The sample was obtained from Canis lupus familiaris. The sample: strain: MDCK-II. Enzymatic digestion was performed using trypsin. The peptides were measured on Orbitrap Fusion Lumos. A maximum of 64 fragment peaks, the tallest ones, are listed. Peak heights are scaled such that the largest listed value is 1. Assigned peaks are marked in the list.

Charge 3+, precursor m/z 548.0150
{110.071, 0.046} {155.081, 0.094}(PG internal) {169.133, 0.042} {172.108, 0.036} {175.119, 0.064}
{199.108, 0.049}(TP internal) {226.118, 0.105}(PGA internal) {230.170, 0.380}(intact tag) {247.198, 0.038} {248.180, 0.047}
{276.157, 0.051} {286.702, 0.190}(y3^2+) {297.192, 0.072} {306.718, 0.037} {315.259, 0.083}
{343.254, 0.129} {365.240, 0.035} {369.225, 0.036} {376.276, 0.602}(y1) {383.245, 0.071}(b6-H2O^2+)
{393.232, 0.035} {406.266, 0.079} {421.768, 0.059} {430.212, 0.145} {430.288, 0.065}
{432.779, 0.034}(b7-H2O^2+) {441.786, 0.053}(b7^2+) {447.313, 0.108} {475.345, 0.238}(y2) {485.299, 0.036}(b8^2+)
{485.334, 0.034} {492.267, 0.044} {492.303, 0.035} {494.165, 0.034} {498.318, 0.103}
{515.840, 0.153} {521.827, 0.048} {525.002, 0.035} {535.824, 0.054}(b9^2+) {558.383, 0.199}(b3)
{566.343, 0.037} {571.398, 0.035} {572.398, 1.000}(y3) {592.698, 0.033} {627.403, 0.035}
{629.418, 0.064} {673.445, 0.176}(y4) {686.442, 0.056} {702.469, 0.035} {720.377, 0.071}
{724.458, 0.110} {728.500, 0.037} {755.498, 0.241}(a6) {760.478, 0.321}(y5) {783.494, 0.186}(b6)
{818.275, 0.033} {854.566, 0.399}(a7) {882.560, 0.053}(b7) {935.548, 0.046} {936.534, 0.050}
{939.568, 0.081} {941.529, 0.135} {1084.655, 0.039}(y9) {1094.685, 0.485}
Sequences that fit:
1. ISK(+229.16)PGAVSTPVK(+229.16) (confidence 99%)
Molecular formula: C69[13C]8H134N16[15N]2O20
Theoretical neutral mass: 1641.0231 Da
Precursor error: +0.1 ppm
Bond coverage: 7 of 11
From protein: Tight junction protein 1 (TJP1, O97758)
Organism: Canis lupus
Neutral mass: 1641.023 Da
Order not shown by the fragments: I1-K3, P4-A6